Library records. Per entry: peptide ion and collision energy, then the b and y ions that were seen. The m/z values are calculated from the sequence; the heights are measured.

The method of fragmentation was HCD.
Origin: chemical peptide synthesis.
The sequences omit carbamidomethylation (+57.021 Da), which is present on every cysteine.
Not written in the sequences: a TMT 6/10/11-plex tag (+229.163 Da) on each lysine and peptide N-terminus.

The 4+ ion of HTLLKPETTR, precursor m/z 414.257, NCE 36
* 175.119   220 [y1]
* 184.118   160 [b1^2]
* 234.642   240 [b2^2]
* 276.167   50 [y2]
* 291.184   80 [b3^2]
* 302.158   300 [y5^2]
* 351.239   50 [b5^3]
* 367.229   599 [b1]
* 377.214   360 [y3]
* 468.277   649 [b2]
* 480.787   669 [y6^2]
* 506.257   320 [y4]
* 526.355   250 [b5^2]
* 537.329   729 [y7^2]
* 581.361   300 [b3]
* 593.871   150 [y8^2]
* 603.310   999 [y5]
* 644.395   20 [y9^2]
* 694.445   60 [b4]

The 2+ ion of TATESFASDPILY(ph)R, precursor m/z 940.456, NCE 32
* 175.119   150 [y1]
* 331.218   110 [b1]
* 402.255   80 [b2]
* 418.149   40 [y2]
* 503.303   60 [b3]
* 531.233   40 [y3]
* 632.345   130 [b4]
* 719.377   80 [b5]
* 741.370   999 [y5]
* 866.446   60 [b6]
* 937.483   70 [b7]
* 943.428   30 [y7]
* 1014.466   40 [y8]
* 1024.515   30 [b8]
* 1139.542   450 [b9]
* 1161.534   20 [y9]
* 1248.566   20 [y10]
* 1549.693   30 [y13]
* 1705.792   40 [b13]

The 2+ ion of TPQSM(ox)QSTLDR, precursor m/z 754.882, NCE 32
* 175.119   529 [y1]
* 331.218   999 [b1]
* 556.329   59 [b3]
* 589.777   118 [y10^2]
* 1178.547   353 [y10]
* 1334.646   118 [b10]

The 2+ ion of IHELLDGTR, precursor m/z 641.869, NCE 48
* 175.119   500 [y1]
* 276.167   40 [y2]
* 333.188   999 [y3]
* 343.254   390 [b1]
* 361.724   30 [b4^2]
* 448.215   40 [y4]
* 480.313   290 [b2]
* 561.299   30 [y5]
* 609.356   280 [b3]
* 674.383   70 [y6]
* 722.440   50 [b4]
* 803.426   40 [y7]
* 940.485   30 [y8]

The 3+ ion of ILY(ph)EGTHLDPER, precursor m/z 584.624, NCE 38
* 175.119   280 [y1]
* 343.254   130 [b1]
* 383.696   220 [y6^2]
* 401.214   999 [y3]
* 434.220   20 [y7^2]
* 456.338   140 [b2]
* 462.730   30 [y8^2]
* 516.241   150 [y4]
* 562.273   100 [b7^2]
* 618.815   20 [b8^2]
* 629.325   200 [y5]
* 676.328   200 [b9^2]
* 699.368   70 [b3]
* 705.308   20 [y11^2]
* 766.384   60 [y6]
* 789.376   20 [b11^2]
* 828.411   70 [b4]
* 867.432   10 [y7]
* 885.432   80 [b5]
* 924.453   30 [y8]
* 986.480   40 [b6]
* 1053.496   10 [y9]

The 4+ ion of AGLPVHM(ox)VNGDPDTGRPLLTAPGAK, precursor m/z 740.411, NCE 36
* 301.197   80 [y4^2]
* 358.229   30 [b2]
* 376.276   50 [y1]
* 402.750   490 [b6^2]
* 447.313   20 [y2]
* 471.313   280 [b3]
* 476.268   310 [b7^2]
* 504.334   40 [y3]
* 525.802   60 [b8^2]
* 568.366   60 [b4]
* 582.823   40 [b9^2]
* 601.387   210 [y4]
* 611.334   10 [b10^2]
* 655.411   20 [y11^2]
* 667.434   639 [b5]
* 668.848   90 [b11^2]
* 672.424   50 [y5]
* 705.935   360 [y12^2]
* 763.449   20 [y13^2]
* 764.737   40 [y20^3]
* 773.472   40 [y6]
* 774.888   10 [b13^2]
* 804.493   80 [b6]
* 811.975   999 [y14^2]
* 869.488   40 [y15^2]
* 886.556   20 [y7]
* 897.999   120 [y16^2]
* 951.528   10 [b7]
* 955.021   280 [y17^2]
* 1004.555   250 [y18^2]
* 1037.041   10 [b18^2]
* 1078.073   50 [y19^2]
* 1096.693   60 [y9]

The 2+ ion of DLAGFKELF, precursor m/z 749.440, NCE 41
* 166.086   10 [y1]
* 345.197   999 [b1]
* 458.281   440 [b2]
* 529.318   370 [b3]
* 545.837   170 [b6^2]
* 586.340   380 [b4]
* 610.358   390 [b7^2]
* 666.900   70 [b8^2]
* 733.408   240 [b5]
* 765.471   150 [y4]
* 912.539   50 [y5]
* 969.561   150 [y6]
* 1040.598   120 [y7]
* 1153.682   110 [y8]

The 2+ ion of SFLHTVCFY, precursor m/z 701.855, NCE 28
* 329.150   80 [y2]
* 357.710   130 [b4^2]
* 408.234   360 [b5^2]
* 457.768   330 [b6^2]
* 489.180   350 [y3]
* 537.784   999 [b7^2]
* 577.355   190 [b3]
* 611.318   440 [b8^2]
* 714.414   190 [b4]
* 815.461   190 [b5]
* 914.530   300 [b6]
* 1074.560   50 [b7]

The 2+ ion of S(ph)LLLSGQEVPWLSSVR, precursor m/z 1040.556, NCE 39
* 175.119   480 [y1]
* 274.187   70 [y2]
* 361.219   100 [y3]
* 397.169   360 [b1]
* 448.251   250 [y4]
* 510.253   90 [b2]
* 561.336   120 [y5]
* 623.337   370 [b3]
* 736.421   220 [b4]
* 747.415   80 [y6]
* 844.468   999 [y7]
* 943.536   400 [y8]
* 1008.533   60 [b7]
* 1072.579   120 [y9]
* 1137.575   70 [b8]
* 1200.637   70 [y10]
* 1257.659   220 [y11]
* 1344.691   420 [y12]
* 1457.775   190 [y13]
* 1570.859   120 [y14]